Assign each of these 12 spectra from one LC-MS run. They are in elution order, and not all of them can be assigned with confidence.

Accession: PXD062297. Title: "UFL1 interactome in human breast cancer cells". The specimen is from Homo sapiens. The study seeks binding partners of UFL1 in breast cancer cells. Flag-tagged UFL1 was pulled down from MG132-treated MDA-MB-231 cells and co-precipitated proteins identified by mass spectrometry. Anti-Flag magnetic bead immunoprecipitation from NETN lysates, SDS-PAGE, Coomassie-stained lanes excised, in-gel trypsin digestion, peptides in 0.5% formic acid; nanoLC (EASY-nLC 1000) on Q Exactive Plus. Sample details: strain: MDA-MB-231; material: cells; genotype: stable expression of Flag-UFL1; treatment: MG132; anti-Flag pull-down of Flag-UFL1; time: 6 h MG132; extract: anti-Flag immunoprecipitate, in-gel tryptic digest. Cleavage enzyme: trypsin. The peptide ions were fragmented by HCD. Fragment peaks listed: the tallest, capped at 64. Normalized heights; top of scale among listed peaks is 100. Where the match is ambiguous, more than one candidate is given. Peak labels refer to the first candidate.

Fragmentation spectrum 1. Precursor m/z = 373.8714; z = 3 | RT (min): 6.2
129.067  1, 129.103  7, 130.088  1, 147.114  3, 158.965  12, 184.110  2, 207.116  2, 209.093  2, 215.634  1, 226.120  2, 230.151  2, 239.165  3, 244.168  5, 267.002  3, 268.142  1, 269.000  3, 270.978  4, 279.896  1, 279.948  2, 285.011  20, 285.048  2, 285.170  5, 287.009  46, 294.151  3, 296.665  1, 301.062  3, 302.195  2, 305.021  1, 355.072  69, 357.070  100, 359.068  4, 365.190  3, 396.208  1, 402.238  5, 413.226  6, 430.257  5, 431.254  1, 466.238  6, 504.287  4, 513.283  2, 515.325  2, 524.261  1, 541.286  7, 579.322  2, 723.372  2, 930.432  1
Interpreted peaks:
* 147.11 = y_1 +K
* 294.15 = y_2 +M[Oxidation]
* 365.19 = y_3 +A
* 466.24 = y_4 +T
* 579.32 = y_5 +L
* 285.17 = b_2 +RQ
* 413.23 = b_3 +Q
* 207.12 = b_3^2
* 541.29 = b_4 +Q
* 129.10 = y_1-H2O
* 130.09 = y_1-NH3
* 230.15 = y_2-CH4SO
* 402.24 = y_4-CH4SO
* 515.33 = y_5-CH4SO
* 268.14 = b_2-NH3
* 396.21 = b_3-NH3
* 524.26 = b_4-NH3
Candidate: RQQQLTAM[Oxidation]K
Posterior probability: 0.90
PTMs: oxidation on M8
Chemical formula: C45H82N16O15S
Monoisotopic mass: 1118.5866 Da
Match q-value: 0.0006
Observed mass: 1118.592 Da

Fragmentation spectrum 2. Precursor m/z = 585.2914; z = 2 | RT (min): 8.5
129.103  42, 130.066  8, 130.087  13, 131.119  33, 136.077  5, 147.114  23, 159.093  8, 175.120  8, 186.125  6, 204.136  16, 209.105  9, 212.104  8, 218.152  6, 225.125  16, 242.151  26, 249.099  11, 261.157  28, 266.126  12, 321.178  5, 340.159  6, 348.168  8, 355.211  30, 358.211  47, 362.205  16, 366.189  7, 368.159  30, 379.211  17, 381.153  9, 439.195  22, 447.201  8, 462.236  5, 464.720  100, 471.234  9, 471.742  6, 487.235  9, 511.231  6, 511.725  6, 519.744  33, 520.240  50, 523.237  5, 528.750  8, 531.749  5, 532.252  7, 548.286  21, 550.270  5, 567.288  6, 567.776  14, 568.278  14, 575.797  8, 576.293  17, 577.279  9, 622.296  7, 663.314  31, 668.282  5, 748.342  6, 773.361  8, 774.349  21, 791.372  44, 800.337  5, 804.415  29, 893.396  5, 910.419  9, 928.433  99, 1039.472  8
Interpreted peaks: no assignments
Candidate: unidentified
Observed mass: 1168.568 Da

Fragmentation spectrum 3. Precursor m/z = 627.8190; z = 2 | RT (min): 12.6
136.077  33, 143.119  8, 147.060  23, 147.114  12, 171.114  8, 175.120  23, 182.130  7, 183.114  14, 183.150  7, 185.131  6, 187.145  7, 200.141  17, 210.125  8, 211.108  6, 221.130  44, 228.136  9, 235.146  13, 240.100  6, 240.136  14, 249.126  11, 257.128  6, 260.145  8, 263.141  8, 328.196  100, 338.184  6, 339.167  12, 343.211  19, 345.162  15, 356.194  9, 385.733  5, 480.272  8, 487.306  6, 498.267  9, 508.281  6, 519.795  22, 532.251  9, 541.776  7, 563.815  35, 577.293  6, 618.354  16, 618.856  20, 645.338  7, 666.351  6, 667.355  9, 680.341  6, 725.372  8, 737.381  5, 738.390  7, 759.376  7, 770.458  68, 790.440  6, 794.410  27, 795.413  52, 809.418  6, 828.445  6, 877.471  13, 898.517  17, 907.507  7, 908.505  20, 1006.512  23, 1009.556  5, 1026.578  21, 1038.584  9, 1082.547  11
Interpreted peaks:
* 147.11 = y_1 +K
* 790.44 = y_7
* 877.47 = y_8 +S
* 1006.51 = y_9 +E
* 577.29 = y_10^2 +F
* 249.13 = b_2 +TF
* 221.13 = a_2
Candidate: TFESSQIESVK
Posterior probability: 0.90
PTMs: none
Chemical formula: C54H87N13O21
Monoisotopic mass: 1253.6139 Da
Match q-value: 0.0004
From protein: Zinc finger CCCH domain-containing protein 13 (ZC3H13, Q5T200)
Protein's organism: Homo sapiens
Observed mass: 1253.623 Da

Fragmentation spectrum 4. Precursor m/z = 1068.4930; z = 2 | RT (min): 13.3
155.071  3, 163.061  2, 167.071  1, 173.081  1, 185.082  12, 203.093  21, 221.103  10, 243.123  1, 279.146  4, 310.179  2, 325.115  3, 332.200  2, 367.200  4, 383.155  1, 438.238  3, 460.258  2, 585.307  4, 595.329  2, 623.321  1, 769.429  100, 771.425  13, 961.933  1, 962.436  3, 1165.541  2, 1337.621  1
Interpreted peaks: no assignments
Candidate: unassigned
Observed mass: 2134.971 Da

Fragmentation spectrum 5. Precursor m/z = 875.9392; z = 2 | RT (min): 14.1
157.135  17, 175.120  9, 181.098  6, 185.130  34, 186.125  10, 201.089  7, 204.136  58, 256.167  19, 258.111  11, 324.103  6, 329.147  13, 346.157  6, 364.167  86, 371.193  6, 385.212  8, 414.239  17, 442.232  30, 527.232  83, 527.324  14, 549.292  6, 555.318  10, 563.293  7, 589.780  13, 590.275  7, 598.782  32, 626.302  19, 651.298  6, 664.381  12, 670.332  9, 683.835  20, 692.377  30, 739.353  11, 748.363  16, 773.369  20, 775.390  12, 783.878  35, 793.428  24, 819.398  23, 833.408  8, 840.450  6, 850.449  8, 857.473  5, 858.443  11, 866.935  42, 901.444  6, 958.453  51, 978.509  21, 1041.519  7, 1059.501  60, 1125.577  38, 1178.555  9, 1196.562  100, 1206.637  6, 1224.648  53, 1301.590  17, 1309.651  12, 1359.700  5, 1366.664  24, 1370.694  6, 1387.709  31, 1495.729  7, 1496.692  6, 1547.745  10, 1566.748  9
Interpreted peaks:
* 175.12 = y_1 +R
* 1196.56 = y_9
* 598.78 = y_9^2
* 1366.66 = y_11 +LG
* 683.84 = y_11^2
* 748.36 = y_12^2 +E
* 1566.75 = y_13 +A
* 783.88 = y_13^2
* 185.13 = b_2 +AL
* 256.17 = b_3 +A
* 385.21 = b_4 +E
* 555.32 = b_6 +LG
* 1178.56 = y_9-H2O
* 589.78 = y_9-H2O^2
* 590.28 = y_9-NH3^2
* 739.35 = y_12-H2O^2
* 157.14 = a_2
* 527.32 = a_6
* 866.94 = precursor-H2O^2
* 371.19 = AELG internal
Candidate: ALAELGYERTPSQC[Carbamidomethyl]R
Posterior probability: 0.75
Lower-ranked matches: ALAEGLYERTPSQC[Carbamidomethyl]R (0.15)
Observed mass: 1749.864 Da

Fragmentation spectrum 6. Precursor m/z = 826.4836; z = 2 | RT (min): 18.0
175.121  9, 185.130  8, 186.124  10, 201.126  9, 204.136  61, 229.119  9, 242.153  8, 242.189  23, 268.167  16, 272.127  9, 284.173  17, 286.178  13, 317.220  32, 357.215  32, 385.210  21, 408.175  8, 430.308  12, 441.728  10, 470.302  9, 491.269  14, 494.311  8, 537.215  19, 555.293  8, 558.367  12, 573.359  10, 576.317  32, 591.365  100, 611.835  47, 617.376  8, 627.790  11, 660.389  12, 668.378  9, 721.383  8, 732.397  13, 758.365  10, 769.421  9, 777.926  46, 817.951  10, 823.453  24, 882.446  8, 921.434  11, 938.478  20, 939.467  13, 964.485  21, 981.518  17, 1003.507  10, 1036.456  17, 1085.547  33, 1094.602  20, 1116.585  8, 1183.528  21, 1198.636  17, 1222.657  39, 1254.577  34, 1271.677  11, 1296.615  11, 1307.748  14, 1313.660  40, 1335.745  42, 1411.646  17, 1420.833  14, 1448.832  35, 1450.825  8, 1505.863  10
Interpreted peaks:
* 204.14 = y_2 +GK
* 317.22 = y_3 +I
* 430.31 = y_4 +L
* 558.37 = y_6 +GA
* 882.45 = b_8
* 441.73 = b_8^2
* 981.52 = b_9 +V
* 1094.60 = b_10 +I
* 576.32 = b_11^2 +G
* 1222.66 = b_12 +A
* 611.84 = b_12^2
* 1335.75 = b_13 +L
* 668.38 = b_13^2
* 1448.83 = b_14 +I
* 1505.86 = b_15 +G
* 186.12 = y_2-H2O
* 964.49 = b_9-NH3
* 1307.75 = a_13
* 1420.83 = a_14
* 242.15 = IGA internal
Candidate: SQEGRPVQVIGALIGK
Posterior probability: 0.98
PTMs: none
Chemical formula: C72H126N22O22
Monoisotopic mass: 1650.9417 Da
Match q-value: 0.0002
From protein: COP9 signalosome complex subunit 6 (COPS6, Q7L5N1)
Protein's organism: Homo sapiens
Observed mass: 1650.953 Da

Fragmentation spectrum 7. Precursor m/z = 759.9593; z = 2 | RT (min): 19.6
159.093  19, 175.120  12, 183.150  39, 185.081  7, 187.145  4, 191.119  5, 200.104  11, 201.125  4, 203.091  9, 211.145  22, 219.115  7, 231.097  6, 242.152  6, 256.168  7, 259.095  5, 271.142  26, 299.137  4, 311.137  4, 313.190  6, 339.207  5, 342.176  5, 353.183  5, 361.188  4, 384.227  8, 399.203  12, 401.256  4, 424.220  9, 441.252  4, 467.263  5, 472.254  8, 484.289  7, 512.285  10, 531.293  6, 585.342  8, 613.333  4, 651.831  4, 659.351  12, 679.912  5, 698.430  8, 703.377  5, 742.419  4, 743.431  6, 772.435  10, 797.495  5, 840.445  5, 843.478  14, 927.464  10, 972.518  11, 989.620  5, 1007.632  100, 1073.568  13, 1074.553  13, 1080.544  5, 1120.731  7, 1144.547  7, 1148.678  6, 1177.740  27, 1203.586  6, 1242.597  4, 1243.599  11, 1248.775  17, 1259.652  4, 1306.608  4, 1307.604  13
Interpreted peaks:
* 472.25 = y_4
* 585.34 = y_5 +L
* 698.43 = y_6 +L
* 797.50 = y_7 +V
* 1007.63 = y_9 +PL
* 1120.73 = y_10 +L
* 1177.74 = y_11 +G
* 1248.78 = y_12 +A
* 271.14 = b_3 +AAQ
* 342.18 = b_4 +A
* 399.20 = b_5 +G
* 512.29 = b_6 +L
* 989.62 = y_9-H2O
* 679.91 = y_13-H2O^2
* 484.29 = a_6
* 242.15 = AGL internal
* 339.21 = AGLP internal
Candidate: AAQAGLPLVLLSTHK
Posterior probability: 0.99
PTMs: none
Chemical formula: C69H119N19O19
Monoisotopic mass: 1517.8930 Da
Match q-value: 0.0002
From protein: Glycerol-3-phosphate acyltransferase 2, mitochondrial (GPAT2, Q6NUI2)
Protein's organism: Homo sapiens
Observed mass: 1517.904 Da

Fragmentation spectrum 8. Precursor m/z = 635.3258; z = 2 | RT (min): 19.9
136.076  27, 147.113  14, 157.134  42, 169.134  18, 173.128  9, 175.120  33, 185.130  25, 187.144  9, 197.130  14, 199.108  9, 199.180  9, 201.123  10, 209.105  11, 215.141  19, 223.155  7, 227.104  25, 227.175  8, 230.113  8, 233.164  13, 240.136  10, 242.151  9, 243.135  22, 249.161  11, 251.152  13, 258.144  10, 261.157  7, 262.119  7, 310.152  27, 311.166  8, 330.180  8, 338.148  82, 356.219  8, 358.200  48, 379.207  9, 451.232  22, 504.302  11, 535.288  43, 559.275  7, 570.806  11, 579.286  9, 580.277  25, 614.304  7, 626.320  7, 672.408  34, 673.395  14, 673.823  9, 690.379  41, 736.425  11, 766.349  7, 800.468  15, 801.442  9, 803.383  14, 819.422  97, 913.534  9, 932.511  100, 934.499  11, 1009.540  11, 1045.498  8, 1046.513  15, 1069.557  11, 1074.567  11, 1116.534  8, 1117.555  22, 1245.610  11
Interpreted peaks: no assignments
Candidate: unidentified
Observed mass: 1268.637 Da

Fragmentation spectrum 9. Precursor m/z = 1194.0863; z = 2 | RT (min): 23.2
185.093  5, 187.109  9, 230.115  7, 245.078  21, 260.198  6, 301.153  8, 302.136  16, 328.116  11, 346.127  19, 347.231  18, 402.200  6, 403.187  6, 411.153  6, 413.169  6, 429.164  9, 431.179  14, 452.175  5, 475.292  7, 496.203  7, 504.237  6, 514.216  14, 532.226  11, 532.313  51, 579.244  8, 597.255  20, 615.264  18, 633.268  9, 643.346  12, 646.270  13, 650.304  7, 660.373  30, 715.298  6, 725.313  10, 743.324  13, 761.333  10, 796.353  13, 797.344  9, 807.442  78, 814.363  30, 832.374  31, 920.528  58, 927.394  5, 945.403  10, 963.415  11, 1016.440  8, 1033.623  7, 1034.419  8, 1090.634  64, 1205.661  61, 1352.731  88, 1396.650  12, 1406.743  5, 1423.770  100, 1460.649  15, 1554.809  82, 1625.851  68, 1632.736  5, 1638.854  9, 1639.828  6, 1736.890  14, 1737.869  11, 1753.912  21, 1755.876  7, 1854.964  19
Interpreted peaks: no assignments
Candidate: unknown
Observed mass: 2386.158 Da

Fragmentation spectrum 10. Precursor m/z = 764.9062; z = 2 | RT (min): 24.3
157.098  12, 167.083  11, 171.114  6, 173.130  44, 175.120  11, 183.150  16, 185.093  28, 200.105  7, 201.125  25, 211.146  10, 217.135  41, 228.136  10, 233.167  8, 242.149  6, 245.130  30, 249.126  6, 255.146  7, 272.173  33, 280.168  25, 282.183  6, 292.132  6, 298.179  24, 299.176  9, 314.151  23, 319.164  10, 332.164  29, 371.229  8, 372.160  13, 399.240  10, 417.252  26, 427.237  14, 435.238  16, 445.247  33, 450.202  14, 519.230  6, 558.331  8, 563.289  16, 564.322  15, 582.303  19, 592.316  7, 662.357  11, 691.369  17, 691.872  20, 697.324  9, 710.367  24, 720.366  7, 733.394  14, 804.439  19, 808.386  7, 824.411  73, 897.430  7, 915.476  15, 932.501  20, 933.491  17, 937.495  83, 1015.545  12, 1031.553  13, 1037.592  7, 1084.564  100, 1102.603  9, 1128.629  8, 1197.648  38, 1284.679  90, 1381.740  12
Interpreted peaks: no assignments
Candidate: unassigned
Observed mass: 1527.798 Da
Seems to contain ions of: SINPDEAVAYGAAVQAAVLMGDK, 3+, precursor 764.06. Ions: b_2 201.13, y_3 319.16, y_4 450.20, y_5 563.29, y_6 662.36, y_7 733.39, b_9 897.43, y_10 1031.55

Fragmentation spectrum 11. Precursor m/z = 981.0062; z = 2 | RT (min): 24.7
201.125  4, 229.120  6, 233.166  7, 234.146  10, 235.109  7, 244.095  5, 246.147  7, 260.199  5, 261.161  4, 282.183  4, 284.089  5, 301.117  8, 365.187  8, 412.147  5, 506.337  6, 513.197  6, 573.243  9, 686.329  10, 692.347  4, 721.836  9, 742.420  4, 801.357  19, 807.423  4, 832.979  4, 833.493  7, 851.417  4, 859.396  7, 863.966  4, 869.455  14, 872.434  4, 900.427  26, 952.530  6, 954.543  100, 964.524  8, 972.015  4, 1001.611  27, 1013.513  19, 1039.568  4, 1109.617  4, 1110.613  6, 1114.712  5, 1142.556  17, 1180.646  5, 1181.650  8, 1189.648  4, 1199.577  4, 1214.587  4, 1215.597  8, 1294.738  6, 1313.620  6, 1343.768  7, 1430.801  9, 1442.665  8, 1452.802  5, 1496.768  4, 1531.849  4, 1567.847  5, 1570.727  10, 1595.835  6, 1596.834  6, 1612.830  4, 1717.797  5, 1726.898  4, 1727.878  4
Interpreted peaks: no assignments
Candidate: unknown
Observed mass: 1959.998 Da

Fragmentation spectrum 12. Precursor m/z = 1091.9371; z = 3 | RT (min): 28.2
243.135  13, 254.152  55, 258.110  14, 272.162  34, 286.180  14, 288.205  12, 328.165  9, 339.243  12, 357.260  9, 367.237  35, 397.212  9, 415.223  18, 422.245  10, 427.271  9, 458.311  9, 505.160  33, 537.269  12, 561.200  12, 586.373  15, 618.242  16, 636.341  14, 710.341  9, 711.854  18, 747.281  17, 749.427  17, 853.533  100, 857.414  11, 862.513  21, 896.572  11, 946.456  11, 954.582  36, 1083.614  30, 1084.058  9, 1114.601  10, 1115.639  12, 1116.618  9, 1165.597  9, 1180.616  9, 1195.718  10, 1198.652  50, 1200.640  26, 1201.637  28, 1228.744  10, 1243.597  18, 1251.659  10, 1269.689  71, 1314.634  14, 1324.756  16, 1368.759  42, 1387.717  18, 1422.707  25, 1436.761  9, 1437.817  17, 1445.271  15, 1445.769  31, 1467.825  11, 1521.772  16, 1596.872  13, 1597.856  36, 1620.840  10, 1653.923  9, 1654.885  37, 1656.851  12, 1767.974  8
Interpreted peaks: no assignments
Candidate: none found
Observed mass: 3272.789 Da